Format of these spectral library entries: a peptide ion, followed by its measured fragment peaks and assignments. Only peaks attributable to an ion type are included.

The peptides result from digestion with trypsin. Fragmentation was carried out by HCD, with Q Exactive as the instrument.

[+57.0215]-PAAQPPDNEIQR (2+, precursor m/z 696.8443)
269.162 13 a3
297.154 412 b3
397.220 29 a4
425.212 198 b4
436.213 23 y7++
484.741 238 y8++
539.762 38 y9-H2O++
659.342 83 y5
688.331 15 p-NH3++
774.371 34 y6
871.422 105 y7
950.468 18 y8-H2O
951.457 28 y8-NH3
968.475 999 y8
1078.525 19 y9-H2O
1079.505 60 y9-NH3
1096.534 123 y9
1150.537 14 y10-NH3
1167.569 283 y10
1238.606 77 y11
Probability: 0.85

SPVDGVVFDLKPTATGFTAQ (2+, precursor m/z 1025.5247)
147.076 474 y1
185.091 312 b2
218.113 368 y2
284.159 254 b3
312.154 261 int PVD
399.185 490 b4
456.207 273 b5
527.281 612 a6
537.261 307 b6-H2O
555.275 999 b6
654.345 689 b7
893.430 628 y9
916.446 372 b9
1021.533 331 y10
1029.516 322 b10
1134.621 332 y11
1249.634 515 y12
1396.713 749 y13
1495.769 825 y14
Probability: 0.99